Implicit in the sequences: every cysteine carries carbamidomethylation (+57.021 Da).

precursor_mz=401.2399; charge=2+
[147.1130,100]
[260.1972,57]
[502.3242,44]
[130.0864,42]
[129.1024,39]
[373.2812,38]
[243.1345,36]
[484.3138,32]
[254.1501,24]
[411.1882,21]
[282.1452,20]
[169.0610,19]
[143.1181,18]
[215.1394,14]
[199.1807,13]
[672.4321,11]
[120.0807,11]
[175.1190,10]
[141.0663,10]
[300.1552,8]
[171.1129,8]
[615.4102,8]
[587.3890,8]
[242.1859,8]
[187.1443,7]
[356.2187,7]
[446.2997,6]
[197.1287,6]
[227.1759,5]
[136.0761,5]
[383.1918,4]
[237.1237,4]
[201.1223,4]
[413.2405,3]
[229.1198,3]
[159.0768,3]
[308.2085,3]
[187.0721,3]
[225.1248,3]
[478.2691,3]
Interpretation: EGLELLK
Probability: 90%
Formula: C36H64N8O12
Calculated mass: 800.4644 Da
Mass error: +1.1 ppm
Explained intensity: 84%
Bonds covered: 6 of 6
Precursor neutral mass: 800.465 Da
Identified fragments: y1-H2O (129.1024), y1-NH3 (130.0864), GL-CO internal (143.1181), y1 (147.1130), a2 (159.0768), b2-H2O (169.0610), GL internal (171.1129), b2 (187.0721), LL-CO internal (199.1807), LE-CO internal (215.1394), LE-H2O internal (225.1248), LL internal (227.1759), y2-H2O (242.1859), LE internal (243.1345), y2 (260.1972), b3-H2O (282.1452), b3 (300.1552), y5++ (308.2085), LEL internal (356.2187), y3 (373.2812), b4-H2O (411.1882), GLEL internal (413.2405), y4-H2O (484.3138), y4 (502.3242), y5 (615.4102), y6 (672.4321)

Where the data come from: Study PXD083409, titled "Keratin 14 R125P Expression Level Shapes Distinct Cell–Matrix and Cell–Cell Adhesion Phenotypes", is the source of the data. Taxonomy: Homo sapiens. The sample: material: integrin adhesion complexes from keratinocytes; time: 72 h culture; extract: DTBP-crosslinked integrin adhesion complex isolation, in-gel trypsin digestion. Digestion enzyme: trypsin. Note that the instrument was Q Exactive HF.